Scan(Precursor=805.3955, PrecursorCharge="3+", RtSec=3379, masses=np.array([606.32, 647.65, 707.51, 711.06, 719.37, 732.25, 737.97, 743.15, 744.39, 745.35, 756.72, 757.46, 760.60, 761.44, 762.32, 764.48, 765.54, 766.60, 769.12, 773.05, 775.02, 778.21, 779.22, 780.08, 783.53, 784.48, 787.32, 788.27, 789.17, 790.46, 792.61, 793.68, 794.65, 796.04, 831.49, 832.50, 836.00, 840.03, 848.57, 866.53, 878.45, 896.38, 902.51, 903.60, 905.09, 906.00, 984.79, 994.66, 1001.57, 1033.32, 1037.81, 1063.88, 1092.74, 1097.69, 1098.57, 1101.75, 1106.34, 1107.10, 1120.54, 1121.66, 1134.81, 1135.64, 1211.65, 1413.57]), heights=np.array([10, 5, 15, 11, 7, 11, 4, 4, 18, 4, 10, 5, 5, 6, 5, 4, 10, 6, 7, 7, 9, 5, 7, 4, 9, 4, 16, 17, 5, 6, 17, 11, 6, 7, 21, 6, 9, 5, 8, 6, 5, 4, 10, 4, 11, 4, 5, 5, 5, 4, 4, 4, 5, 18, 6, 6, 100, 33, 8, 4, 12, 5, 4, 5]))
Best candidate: LVESGYDSYQSIAVASPGELSNK, probability 0.90
Modifications: none | Formula: C105H164N26O39 | Share of listed intensity explained: 27% | Backbone bonds with an ion: 7 of 22 | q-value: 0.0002 | Precursor neutral mass: 2413.165 Da
Ions assigned: b11-H2O++ at 606.32, b13++ at 707.51, y7 at 744.39, y7 isotope at 745.35, b14++ at 756.72, b7 at 764.48, b15-H2O++ at 783.53, b15++ at 792.61, y8 at 831.49, y8 isotope at 832.50, b16++ at 836.00, y9 at 902.51, y9 isotope at 903.60, y10 at 1001.57, y21++ at 1101.75, b22++ at 1134.81, b13 at 1413.57

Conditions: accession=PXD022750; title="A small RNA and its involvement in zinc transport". The sample originates from Haloferax volcanii. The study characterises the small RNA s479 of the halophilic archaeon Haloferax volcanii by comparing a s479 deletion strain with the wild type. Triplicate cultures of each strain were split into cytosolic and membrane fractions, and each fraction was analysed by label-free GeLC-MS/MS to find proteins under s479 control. Conditions of this sample: strain: H66; genotype: wild type; material: cells; extract: cytosolic fraction; medium: Hv-Ca medium with uracil; time: exponential phase (OD650 0.6-0.74). Protease for the digest: trypsin. Mass spectrometer LTQ Orbitrap Velos, fragmentation CID. Fragments were measured at unit resolution, so match them within 0.5 m/z.